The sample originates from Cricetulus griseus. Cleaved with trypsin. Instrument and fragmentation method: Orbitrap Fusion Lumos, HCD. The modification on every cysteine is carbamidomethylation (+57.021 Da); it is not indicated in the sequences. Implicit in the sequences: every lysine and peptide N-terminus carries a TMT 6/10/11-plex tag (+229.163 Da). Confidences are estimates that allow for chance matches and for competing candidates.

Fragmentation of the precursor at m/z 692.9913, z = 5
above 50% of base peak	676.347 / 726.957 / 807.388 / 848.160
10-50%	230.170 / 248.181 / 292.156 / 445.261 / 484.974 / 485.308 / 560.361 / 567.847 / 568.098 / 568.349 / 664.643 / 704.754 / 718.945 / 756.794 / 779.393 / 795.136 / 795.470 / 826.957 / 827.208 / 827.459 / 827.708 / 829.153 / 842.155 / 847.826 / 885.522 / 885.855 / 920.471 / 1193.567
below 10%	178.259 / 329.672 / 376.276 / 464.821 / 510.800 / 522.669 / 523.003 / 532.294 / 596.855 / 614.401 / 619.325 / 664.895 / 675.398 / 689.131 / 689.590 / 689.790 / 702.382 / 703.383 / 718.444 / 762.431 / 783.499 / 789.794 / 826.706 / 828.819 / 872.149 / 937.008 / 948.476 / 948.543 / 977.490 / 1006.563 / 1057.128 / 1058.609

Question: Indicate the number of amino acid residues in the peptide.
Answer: Length: 24 residues.

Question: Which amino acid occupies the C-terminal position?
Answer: That is lysine (K).

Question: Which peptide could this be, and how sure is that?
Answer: SQSSGMLGTN(deam)SKEELPQGKPRPSK 95%

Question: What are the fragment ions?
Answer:
  676.347 b5
  848.160 y17(3+) isotope
  807.388 b6
  726.957 y9(2+)
  230.170 cleaved tag
  847.826 y17(3+)
  885.855 y18(3+) isotope
  795.470 y15(3+) isotope
  756.794 y14(3+)
  779.393 a6
  485.308 y9(3+) isotope
  484.974 y9(3+)
  795.136 y15(3+)
  1193.567 b10
  829.153 y16(3+) isotope
  885.522 y18(3+)
  445.261 b2
  920.471 b7
  718.945 y9-NH3(2+) isotope
  560.361 y3
  718.444 y9-NH3(2+)
  689.590 precursor-NH3(5+)
  619.325 b4
  828.819 y16(3+)
  532.294 b3
  977.490 b8
  783.499 y10(2+)
  948.476 b14(2+)
  376.276 y1
  523.003 y10(3+) isotope
  689.790 precursor-NH3(5+) isotope
  703.383 internal-SKEE
  522.669 y10(3+)
  614.401 y7(2+)